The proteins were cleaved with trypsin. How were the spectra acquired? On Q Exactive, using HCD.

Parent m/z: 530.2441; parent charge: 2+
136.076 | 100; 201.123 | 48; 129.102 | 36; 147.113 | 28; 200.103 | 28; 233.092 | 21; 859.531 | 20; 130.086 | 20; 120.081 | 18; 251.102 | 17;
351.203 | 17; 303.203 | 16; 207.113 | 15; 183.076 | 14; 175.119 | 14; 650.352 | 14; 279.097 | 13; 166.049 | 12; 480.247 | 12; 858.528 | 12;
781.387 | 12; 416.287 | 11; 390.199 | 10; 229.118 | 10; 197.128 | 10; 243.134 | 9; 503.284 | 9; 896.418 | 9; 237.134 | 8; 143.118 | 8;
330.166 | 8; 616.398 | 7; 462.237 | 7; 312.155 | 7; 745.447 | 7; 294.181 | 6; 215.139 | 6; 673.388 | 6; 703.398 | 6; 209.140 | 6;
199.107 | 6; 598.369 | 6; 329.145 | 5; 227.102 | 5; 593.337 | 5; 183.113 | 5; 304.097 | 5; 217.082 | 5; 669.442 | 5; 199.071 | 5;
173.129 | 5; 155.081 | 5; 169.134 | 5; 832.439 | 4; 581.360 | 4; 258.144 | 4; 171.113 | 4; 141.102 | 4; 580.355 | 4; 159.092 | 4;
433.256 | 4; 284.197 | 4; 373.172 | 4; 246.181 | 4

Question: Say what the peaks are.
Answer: 147.113 -> y1, 294.181 -> y2, 351.203 -> y3, 480.247 -> y4, 650.352 -> y6, 781.387 -> y7, 896.418 -> y8, 279.097 -> b2, 129.102 -> y1-18, 130.086 -> y1-17, 462.237 -> y4-18, 251.102 -> a2, 304.097 -> internal-DMG, 120.081 -> F immonium, 136.076 -> Y immonium

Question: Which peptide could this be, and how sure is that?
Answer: YDMGIEGFK
ID confidence: high, 99%